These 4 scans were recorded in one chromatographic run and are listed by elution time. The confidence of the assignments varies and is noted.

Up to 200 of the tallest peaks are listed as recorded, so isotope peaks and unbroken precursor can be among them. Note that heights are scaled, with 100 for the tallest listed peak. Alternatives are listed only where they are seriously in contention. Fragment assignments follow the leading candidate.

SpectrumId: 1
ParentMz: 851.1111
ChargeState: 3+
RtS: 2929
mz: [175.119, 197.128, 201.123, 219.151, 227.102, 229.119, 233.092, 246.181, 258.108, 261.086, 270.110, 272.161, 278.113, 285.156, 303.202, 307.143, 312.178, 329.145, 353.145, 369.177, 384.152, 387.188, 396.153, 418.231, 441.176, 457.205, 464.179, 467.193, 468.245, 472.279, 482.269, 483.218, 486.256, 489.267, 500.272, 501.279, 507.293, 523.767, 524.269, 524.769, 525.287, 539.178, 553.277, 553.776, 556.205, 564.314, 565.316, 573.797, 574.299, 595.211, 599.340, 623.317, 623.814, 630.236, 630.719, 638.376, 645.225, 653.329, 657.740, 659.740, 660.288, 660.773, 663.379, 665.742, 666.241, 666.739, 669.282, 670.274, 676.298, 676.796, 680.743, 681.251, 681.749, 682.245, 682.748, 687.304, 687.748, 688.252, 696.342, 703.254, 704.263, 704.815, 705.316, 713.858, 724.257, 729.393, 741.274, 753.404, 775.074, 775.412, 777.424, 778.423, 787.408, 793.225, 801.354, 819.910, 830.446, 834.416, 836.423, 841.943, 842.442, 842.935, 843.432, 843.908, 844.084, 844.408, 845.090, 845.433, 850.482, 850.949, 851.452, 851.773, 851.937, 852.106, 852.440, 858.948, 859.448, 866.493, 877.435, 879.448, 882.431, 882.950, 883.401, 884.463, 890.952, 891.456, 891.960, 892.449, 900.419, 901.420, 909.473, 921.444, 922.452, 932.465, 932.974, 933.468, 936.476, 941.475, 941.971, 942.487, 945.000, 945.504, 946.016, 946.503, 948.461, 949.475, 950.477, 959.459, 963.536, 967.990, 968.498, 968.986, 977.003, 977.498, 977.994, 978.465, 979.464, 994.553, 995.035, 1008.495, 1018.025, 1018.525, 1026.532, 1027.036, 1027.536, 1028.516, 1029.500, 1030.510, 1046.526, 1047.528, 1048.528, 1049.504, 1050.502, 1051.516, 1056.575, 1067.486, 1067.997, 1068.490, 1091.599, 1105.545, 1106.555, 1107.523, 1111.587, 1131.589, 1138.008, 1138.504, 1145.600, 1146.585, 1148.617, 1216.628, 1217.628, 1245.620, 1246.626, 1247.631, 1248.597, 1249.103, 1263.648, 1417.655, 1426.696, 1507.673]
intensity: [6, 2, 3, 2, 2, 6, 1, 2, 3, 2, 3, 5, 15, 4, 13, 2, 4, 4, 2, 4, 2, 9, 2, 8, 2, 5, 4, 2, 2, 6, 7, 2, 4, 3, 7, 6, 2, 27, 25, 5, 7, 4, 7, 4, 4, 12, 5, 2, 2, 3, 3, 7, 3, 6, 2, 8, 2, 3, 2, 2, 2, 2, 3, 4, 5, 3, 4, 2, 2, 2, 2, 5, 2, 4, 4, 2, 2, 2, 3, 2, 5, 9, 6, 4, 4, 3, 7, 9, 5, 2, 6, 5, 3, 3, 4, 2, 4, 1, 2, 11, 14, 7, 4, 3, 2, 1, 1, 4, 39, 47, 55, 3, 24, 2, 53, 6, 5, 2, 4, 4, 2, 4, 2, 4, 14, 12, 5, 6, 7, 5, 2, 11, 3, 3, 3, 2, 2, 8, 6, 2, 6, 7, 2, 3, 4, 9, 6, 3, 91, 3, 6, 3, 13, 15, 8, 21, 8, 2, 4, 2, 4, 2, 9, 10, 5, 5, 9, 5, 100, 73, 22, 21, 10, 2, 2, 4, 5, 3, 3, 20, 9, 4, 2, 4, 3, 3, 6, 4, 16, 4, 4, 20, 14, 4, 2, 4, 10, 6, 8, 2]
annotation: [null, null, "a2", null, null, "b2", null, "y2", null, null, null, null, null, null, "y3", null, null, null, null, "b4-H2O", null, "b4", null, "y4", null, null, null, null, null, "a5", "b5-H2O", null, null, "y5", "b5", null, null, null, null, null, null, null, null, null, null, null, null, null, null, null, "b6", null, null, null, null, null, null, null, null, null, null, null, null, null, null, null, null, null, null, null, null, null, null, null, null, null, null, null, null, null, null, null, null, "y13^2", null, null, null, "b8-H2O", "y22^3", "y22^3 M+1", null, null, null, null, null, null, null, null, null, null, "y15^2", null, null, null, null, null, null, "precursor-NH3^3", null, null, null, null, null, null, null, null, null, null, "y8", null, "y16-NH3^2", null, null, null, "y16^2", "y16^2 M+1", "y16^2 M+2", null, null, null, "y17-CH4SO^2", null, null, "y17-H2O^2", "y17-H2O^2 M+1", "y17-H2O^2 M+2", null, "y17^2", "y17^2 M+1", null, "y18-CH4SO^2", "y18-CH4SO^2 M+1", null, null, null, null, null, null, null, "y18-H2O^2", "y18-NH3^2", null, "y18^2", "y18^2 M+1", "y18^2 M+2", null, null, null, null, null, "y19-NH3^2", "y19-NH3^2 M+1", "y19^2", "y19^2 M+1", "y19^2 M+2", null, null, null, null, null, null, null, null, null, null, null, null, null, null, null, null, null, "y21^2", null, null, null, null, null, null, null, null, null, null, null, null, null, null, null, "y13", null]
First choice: LDTGLVATPEKLNNHAQM[+15.9949]IAN[+0.9840]GVK
Probability: 98%
Next best: n/a
PTMs: oxidation on M18 and deamidation on N21
Monoisotopic mass: 2550.3112 Da
Bonds covered: 14 of 23
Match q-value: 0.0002
Protein match: Apolipophorins (100120378, A0A7M7G5E8)
Measured neutral mass: 2550.311 Da

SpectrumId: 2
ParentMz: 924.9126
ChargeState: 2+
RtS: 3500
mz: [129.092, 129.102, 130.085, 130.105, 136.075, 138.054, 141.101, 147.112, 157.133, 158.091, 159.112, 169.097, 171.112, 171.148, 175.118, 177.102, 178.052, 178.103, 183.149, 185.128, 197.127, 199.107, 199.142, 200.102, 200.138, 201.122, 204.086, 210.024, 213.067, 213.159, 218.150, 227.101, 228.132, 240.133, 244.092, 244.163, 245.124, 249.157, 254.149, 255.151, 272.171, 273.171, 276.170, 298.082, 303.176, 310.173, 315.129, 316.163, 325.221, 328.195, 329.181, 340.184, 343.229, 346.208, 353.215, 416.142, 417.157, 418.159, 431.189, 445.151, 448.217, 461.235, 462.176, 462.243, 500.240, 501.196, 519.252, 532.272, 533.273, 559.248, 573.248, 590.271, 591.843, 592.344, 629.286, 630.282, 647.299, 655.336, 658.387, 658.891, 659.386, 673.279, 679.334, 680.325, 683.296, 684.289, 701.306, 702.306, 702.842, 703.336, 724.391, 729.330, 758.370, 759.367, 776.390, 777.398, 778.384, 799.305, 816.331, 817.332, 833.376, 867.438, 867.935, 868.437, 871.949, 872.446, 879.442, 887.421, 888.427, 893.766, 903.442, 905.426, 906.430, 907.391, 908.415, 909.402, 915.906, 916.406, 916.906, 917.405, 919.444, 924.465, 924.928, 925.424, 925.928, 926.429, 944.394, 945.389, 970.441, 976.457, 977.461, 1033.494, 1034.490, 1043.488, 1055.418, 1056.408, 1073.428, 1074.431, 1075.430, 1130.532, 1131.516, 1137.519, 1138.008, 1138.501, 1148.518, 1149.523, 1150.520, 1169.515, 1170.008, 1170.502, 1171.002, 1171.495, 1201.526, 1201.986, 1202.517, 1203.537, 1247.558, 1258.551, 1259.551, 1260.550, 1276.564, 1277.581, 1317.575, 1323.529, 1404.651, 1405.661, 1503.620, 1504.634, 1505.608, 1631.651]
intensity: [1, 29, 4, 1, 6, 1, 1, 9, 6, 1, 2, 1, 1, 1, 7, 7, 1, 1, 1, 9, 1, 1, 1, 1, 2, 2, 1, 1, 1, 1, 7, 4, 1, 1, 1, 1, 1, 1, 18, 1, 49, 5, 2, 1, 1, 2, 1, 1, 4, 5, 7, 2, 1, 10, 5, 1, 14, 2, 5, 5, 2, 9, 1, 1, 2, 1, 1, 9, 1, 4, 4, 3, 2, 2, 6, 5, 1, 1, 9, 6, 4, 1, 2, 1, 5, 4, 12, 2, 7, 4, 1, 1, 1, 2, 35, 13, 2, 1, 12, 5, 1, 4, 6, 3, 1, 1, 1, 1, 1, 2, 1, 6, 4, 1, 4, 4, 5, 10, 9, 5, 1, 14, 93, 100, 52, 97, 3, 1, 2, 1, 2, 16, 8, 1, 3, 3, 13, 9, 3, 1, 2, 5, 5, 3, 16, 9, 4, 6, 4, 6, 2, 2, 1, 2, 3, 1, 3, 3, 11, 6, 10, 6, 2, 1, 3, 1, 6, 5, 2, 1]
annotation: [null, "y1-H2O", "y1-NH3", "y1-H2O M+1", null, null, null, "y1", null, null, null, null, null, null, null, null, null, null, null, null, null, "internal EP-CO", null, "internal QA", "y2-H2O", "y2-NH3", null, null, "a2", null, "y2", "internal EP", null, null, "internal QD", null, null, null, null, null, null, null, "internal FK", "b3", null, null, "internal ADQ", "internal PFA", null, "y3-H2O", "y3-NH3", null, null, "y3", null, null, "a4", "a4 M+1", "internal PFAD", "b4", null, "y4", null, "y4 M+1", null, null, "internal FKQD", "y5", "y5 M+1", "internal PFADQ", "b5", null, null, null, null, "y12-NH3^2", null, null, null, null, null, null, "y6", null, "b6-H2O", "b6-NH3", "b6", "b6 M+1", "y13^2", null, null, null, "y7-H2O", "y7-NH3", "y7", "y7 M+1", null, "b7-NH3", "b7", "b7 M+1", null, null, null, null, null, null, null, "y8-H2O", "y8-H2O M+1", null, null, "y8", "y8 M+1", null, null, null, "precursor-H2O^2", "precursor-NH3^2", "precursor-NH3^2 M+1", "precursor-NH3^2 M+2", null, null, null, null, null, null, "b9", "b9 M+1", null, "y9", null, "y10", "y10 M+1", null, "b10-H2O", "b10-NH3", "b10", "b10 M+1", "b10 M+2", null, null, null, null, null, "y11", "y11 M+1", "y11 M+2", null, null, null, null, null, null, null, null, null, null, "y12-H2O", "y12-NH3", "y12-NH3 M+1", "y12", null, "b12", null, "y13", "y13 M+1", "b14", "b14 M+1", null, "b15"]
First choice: C[+39.9949]PGFKQDGAEPFADQAK
Probability: 70%
Next best: n/a
Measured neutral mass: 1847.811 Da

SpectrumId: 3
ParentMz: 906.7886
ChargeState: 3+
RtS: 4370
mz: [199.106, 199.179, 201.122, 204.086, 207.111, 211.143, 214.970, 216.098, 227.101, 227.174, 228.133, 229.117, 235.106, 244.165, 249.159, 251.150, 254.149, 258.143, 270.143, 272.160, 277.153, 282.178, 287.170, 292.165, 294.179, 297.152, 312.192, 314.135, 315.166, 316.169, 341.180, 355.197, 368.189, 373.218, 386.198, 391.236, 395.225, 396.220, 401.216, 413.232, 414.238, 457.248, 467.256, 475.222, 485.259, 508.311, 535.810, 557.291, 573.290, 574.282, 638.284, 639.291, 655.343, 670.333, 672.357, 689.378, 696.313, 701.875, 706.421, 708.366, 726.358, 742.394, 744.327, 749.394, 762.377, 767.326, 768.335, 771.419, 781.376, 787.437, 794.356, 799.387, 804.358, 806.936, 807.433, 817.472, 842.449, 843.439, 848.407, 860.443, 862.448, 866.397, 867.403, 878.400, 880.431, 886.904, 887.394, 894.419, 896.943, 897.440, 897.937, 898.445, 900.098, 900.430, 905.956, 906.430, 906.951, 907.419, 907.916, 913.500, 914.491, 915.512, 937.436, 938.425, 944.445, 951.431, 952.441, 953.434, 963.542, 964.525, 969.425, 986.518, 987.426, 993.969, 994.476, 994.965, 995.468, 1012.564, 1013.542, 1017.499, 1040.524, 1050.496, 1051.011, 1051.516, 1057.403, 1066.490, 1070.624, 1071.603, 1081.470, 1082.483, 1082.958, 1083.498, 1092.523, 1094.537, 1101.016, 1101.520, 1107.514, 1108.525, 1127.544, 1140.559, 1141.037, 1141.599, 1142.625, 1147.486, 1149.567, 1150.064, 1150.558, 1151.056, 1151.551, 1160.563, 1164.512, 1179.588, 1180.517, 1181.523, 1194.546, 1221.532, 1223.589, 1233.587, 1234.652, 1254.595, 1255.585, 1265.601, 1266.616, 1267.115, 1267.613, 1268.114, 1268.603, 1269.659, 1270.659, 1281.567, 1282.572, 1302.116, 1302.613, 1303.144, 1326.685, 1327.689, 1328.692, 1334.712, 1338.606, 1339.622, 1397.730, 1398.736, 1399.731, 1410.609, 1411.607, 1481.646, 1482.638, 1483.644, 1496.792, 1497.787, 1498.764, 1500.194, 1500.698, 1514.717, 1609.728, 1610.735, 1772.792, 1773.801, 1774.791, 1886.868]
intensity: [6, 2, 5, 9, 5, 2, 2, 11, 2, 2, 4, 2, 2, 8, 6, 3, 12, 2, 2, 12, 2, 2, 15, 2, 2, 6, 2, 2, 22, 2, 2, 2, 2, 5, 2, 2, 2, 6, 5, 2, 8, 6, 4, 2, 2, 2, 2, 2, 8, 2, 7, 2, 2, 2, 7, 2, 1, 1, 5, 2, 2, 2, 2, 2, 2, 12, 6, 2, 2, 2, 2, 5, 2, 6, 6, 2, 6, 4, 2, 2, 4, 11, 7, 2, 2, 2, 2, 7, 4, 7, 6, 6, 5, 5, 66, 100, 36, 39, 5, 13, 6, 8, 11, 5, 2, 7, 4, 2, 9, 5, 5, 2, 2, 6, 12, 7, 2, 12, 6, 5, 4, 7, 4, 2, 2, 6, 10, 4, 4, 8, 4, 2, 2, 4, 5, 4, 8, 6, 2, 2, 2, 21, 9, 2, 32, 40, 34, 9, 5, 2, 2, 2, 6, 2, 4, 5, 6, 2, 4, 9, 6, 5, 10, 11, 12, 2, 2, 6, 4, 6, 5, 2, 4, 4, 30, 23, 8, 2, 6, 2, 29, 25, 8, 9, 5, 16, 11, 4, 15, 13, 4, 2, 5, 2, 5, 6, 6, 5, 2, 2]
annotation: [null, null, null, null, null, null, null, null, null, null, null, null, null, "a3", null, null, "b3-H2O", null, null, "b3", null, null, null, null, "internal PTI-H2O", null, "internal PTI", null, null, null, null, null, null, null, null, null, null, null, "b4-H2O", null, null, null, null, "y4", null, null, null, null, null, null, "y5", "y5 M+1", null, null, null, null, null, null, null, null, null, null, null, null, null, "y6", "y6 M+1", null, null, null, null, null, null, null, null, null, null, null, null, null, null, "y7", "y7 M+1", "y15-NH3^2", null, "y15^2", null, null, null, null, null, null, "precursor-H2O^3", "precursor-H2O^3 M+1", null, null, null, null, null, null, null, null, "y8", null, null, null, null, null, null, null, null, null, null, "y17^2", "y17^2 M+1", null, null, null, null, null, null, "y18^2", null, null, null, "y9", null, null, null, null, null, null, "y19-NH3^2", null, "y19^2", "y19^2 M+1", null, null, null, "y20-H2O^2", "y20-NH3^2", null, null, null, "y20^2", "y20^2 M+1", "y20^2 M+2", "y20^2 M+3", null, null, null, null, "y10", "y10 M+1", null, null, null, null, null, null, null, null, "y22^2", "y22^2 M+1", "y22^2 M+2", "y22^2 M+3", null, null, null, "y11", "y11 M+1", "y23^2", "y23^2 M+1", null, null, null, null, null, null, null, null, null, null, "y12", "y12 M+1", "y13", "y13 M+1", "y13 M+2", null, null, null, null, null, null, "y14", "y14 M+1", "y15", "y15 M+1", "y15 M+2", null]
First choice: IASFPTITLYKAETNEAVEYNGER isolated at M+2
Probability: 99%
Next best: n/a
PTMs: none
Monoisotopic mass: 2715.3392 Da
Bonds covered: 19 of 23
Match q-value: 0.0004
Protein match: Protein disulfide-isomerase (100121753, A0A7M7G6G1)
Measured neutral mass: 2717.344 Da (M+2 peak)

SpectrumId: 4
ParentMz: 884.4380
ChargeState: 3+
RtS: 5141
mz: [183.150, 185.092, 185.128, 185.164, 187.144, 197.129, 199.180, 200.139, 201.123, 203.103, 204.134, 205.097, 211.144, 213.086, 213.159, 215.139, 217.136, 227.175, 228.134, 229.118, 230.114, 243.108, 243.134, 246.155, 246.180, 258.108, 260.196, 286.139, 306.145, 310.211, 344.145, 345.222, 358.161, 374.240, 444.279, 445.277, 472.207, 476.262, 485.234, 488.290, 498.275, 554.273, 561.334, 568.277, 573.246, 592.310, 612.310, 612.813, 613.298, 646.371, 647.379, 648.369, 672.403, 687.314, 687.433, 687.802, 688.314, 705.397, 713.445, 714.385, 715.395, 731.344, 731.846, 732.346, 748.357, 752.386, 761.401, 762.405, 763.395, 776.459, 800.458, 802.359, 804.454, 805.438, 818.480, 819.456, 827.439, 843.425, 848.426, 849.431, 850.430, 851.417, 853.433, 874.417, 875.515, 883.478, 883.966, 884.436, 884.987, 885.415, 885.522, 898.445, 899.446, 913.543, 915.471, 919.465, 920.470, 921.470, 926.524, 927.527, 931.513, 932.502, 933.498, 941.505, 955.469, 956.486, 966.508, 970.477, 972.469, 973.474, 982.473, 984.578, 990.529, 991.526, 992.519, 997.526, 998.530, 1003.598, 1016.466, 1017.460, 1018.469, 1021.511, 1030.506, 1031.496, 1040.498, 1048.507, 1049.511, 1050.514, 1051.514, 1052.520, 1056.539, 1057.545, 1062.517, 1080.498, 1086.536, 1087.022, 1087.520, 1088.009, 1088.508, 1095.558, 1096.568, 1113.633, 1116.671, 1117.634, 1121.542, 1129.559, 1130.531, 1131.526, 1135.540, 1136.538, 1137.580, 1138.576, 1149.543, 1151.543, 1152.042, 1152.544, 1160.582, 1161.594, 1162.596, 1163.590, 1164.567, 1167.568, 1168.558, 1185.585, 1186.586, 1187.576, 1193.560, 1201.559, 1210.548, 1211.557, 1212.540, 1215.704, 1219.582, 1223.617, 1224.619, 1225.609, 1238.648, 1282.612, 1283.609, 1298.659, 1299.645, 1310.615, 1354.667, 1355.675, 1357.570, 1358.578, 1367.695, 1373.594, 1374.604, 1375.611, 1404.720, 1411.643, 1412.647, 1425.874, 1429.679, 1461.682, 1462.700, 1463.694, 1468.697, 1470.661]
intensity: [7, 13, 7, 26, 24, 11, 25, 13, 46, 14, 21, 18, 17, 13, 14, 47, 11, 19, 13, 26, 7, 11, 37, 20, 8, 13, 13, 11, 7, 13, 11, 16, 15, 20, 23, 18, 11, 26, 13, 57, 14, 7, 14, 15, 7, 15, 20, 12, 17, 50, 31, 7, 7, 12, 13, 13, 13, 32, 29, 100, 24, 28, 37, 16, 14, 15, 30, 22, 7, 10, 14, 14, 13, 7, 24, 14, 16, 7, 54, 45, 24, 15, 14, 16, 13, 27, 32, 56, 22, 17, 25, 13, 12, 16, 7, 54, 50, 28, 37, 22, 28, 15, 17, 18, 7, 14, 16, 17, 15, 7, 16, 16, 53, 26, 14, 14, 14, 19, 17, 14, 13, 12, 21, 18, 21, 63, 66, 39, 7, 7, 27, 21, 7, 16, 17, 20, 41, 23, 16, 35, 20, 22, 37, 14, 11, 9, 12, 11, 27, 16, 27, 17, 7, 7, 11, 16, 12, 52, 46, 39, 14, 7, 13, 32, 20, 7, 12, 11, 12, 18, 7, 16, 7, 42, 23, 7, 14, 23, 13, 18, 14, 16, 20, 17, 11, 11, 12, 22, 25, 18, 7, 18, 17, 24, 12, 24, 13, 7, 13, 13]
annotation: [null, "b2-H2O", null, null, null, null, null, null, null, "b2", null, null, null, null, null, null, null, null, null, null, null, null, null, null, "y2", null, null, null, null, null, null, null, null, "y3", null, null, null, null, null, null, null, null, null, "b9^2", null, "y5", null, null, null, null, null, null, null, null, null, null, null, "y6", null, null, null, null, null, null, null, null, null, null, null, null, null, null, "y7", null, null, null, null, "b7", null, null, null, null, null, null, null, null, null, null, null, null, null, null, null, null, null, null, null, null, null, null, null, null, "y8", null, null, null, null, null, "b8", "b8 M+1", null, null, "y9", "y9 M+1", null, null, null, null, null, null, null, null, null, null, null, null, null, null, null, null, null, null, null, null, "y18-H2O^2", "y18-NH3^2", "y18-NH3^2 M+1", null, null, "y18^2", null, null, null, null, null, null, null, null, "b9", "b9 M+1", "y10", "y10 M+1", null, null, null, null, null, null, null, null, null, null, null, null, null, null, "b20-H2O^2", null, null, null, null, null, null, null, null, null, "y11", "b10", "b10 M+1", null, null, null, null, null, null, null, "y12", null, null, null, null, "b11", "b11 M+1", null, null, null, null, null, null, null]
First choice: TTEQNLREYFETFGEVLM[+15.9949]AQVK isolated at M+2
Probability: 99%
Next best: n/a
PTMs: oxidation on M18
Monoisotopic mass: 2648.2792 Da
Bonds covered: 15 of 21
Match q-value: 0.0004
Measured neutral mass: 2650.292 Da (M+2 peak)

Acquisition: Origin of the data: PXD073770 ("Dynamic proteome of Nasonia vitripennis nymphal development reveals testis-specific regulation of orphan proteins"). The sample analysed here came from Nasonia vitripennis. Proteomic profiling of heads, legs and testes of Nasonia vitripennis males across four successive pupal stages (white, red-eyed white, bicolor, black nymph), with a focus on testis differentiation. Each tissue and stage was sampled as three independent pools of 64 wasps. Digestion enzyme: trypsin. Mass spectrometer: Q Exactive HF.